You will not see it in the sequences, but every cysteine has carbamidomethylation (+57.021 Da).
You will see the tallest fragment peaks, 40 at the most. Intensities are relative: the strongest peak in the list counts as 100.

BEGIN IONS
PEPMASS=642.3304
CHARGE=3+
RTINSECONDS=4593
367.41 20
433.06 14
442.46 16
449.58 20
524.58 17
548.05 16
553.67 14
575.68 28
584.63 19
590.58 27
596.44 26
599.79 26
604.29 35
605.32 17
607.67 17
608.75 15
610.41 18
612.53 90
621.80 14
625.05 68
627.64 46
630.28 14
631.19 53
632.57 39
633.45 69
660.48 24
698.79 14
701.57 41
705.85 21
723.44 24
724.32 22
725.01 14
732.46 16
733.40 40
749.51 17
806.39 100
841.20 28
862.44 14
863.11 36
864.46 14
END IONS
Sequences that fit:
1. NSIYKLTGAIMHFGNMK, very strong, 99%
Modified residues: none | Elemental formula: C86H137N23O23S2 | Calculated mass: 1923.9699 Da | Error: -0.3 ppm | Bond coverage: 8 of 16 | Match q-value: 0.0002 | Protein: Myosin-7 (Myh7, Q91Z83) | Taxon: Mus musculus | Residues whose order the peaks leave open: N1-S2, Y4-K5, G8-I10, F13-K17
Peak labels:
596.44: y5
733.40: y6 +H
367.41: y6 2+
864.46: y7 +M
553.67: y10 2+ +GAI
604.29: y11 2+ +T
660.48: y12 2+ +L
806.39: y14 2+ +YK
862.44: y15 2+ +I
575.68: y15 3+
701.57: b6-H2O

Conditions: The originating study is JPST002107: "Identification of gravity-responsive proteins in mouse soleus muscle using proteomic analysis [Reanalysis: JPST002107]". The sample was taken from Mus musculus. The enzyme used for digestion was trypsin. Fragmentation: CID; instrument: LTQ Orbitrap Elite. MS2 resolution: low (0.5 m/z tolerance).